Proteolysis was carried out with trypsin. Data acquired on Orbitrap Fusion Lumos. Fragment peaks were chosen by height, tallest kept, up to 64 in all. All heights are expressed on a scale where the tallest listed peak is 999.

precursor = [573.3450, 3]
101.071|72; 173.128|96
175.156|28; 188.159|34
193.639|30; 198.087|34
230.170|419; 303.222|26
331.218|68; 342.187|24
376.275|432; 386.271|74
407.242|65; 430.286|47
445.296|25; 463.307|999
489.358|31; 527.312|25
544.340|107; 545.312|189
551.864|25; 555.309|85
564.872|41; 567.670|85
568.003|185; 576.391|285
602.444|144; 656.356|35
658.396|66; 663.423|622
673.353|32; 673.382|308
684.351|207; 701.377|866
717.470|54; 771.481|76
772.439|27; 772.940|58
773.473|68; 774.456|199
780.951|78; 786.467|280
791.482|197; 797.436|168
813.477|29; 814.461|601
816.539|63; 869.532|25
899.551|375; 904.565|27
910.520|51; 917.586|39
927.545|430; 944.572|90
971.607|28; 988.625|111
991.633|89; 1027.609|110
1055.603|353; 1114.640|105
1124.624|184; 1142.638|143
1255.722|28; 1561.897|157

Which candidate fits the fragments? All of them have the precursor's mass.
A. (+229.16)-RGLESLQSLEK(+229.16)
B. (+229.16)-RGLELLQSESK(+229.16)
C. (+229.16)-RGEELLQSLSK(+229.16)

The answer is (+229.16)-RGEELLQSLSK(+229.16), option C.

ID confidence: 99%
Annotation:
376.275  y1+
463.307  y2+
576.391  y3+
663.423  y4+
791.482  y5+
904.565  y6+
386.271  b1+
193.639  b1++
701.377  b4+
814.461  b5+
927.545  b6+
1055.603  b7+
1142.638  b8+
1255.722  b9+
445.296  y2-H2O+
773.473  y5-H2O+
774.456  y5-NH3+
555.309  b3-NH3+
684.351  b4-NH3+
342.187  b4-H2O++
797.436  b5-NH3+
910.520  b6-NH3+
1124.624  b8-H2O+
544.340  a3+
673.382  a4+
786.467  a5+
899.551  a6+
1027.609  a7+
1114.640  a8+
567.670  precursor-NH3+++
101.071  imm. Q
230.170  tag ion